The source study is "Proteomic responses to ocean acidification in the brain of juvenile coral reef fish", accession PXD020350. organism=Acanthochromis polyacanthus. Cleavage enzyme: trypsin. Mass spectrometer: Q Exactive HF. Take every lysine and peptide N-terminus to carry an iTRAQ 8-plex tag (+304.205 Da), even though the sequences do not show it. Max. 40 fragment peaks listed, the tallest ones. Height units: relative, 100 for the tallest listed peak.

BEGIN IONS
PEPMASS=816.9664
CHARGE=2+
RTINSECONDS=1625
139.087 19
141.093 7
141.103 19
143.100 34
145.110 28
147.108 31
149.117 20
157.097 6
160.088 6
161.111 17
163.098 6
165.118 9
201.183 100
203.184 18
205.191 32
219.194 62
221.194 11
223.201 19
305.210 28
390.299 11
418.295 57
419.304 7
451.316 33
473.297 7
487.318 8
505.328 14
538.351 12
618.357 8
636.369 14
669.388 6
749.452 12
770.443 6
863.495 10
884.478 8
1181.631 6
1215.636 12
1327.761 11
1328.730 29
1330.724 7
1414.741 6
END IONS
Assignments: 451.32 -> y_1, 538.35 -> y_2, 669.39 -> y_3, 770.44 -> y_4, 884.48 -> y_5, 1215.64 -> y_8, 418.30 -> b_1, 505.33 -> b_2, 636.37 -> b_3, 749.45 -> b_4, 863.50 -> b_5, 487.32 -> b_2-18, 618.36 -> b_3-18, 390.30 -> a_1, 305.21 -> cleaved tag
Likeliest peptide: LSMINTMSK, probability 0.70 or LSMLNTMSK, probability 0.30
The I/L forms fit the peaks equally well.
Observed mass: 1631.918 Da